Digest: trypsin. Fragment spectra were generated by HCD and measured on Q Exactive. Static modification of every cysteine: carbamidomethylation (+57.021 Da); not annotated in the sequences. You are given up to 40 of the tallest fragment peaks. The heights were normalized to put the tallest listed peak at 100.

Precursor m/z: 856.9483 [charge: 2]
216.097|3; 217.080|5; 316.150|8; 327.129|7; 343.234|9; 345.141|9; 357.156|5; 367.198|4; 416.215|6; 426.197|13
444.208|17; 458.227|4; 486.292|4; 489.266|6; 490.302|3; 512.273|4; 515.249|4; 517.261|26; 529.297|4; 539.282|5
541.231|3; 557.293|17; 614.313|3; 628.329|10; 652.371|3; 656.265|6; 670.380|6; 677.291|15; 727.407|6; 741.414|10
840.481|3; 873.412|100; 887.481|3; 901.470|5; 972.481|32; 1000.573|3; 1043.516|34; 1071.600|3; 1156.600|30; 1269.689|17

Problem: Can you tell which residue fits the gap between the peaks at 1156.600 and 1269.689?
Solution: Spacing 113.089 -> leucine or isoleucine (L/I), residue mass 113.084.

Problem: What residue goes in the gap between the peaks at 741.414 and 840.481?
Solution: Difference 99.067, in line with valine (V) (residue mass 99.068).

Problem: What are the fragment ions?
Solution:
ion	m/z
y8	873.412
y10	1043.516
y9	972.481
y11	1156.600
y5	517.261
b5	444.208
y12	1269.689
b6	557.293
y6	677.291
b5-H2O	426.197
b8	741.414
b4	345.141
y3-NH3	316.150
b4-H2O	327.129
a5	416.215
b7	670.380
b6-H2O	539.282
internal SE	217.080
internal PVC	357.156
a6	529.297
b3	216.097
b7-H2O	652.371
b9	840.481

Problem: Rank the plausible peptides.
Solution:
  GASEVIIAVPVCPSDAK, near certain

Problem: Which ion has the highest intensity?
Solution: The peak at m/z 873.412 comes from y8, that is, the last 8 residues (PVCPSDAK), charge 1+.

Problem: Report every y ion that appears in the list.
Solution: y5, y6, y8, y9, y10, y11 and y12.

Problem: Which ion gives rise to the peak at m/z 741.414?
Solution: Ion: b8. m/z: 741.414. Corresponds to the first 8 residues (GASEVIIA), charge 1+.

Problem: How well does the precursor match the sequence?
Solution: The computed m/z is 856.9480; the error is therefore +0.3 ppm.